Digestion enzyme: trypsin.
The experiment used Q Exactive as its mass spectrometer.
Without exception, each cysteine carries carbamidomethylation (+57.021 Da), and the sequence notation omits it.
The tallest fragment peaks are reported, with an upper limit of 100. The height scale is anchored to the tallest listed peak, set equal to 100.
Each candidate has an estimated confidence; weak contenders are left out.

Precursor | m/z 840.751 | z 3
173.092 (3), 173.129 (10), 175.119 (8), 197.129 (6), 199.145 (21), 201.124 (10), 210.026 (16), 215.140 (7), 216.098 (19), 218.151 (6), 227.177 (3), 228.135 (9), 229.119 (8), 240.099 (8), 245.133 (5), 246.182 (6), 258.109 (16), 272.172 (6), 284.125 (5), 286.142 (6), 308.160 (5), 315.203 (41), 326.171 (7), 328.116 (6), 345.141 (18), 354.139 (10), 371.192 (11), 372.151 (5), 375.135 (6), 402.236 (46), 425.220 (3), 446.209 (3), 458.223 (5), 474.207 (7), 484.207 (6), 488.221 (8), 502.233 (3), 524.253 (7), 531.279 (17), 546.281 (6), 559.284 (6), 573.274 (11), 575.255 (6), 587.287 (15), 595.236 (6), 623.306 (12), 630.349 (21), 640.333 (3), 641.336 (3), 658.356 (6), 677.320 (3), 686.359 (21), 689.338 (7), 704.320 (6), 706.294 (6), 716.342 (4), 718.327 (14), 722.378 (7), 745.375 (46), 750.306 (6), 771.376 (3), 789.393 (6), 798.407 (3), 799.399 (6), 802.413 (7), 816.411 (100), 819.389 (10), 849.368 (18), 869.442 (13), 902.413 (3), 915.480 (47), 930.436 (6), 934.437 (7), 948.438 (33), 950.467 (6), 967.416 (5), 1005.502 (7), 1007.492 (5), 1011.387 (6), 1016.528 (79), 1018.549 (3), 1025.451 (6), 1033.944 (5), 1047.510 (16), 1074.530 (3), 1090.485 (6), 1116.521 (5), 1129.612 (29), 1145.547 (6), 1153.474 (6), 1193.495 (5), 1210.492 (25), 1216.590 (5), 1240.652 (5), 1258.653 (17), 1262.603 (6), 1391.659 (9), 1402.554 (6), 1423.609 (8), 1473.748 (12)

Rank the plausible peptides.
VVGDMALMMVSQELTVADVESPAK
Match confidence: near certain, 99%

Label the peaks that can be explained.
218.15 = y2 | 315.20 = y3 | 402.24 = y4 | 531.28 = y5 | 630.35 = y6 | 745.38 = y7 | 816.41 = y8 | 915.48 = y9 | 1016.53 = y10 | 1129.61 = y11 | 1258.65 = y12 | 1473.75 = y14 | 199.15 = b2 | 371.19 = b4 | 502.23 = b5 | 573.27 = b6 | 686.36 = b7 | 948.44 = b9 | 1047.51 = b10 | 1262.60 = b12 | 201.12 = y2-NH3 | 798.41 = y8-H2O | 1240.65 = y12-H2O | 930.44 = b9-H2O | 1116.52 = b11-H2O | 197.13 = int LT-H2O | 215.14 = int LT | 216.10 = int SQ | 229.12 = int VE | 240.10 = int QE-H2O | 245.13 = int LM | 258.11 = int QE | 286.14 = int VAD | 345.14 = int SQE | 375.14 = int GDMA | 446.21 = int MVSQ | 458.22 = int SQEL